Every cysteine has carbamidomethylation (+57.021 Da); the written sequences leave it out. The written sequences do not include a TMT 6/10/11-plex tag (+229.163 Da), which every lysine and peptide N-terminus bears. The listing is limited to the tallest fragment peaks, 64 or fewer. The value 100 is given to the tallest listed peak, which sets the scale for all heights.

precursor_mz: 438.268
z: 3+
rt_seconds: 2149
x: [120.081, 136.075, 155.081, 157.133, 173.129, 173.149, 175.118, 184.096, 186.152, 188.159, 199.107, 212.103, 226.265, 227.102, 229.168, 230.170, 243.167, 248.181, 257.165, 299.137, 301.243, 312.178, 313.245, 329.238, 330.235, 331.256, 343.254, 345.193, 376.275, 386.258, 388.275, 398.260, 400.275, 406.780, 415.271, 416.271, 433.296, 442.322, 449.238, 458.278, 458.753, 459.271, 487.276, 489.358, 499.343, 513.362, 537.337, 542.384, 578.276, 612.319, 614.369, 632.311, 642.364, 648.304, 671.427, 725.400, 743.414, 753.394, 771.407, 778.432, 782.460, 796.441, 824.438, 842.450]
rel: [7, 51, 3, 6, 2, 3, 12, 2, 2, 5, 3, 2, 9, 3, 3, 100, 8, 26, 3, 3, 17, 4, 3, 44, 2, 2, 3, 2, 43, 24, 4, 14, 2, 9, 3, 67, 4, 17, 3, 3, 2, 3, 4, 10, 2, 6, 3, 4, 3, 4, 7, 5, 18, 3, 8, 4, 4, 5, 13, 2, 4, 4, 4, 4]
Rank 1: unassigned

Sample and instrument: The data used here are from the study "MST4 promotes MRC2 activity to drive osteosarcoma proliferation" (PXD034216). The specimen is from Homo sapiens. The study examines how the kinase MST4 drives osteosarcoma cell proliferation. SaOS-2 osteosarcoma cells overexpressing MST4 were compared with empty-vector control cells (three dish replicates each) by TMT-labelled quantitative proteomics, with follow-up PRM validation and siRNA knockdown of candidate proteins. Recorded for this sample: strain: SaOS-2; material: osteosarcoma cells; tmt mix: MST4 overexpression and empty vector control, three replicates each. Digested with trypsin. Instrument and fragmentation method: Orbitrap Fusion, HCD.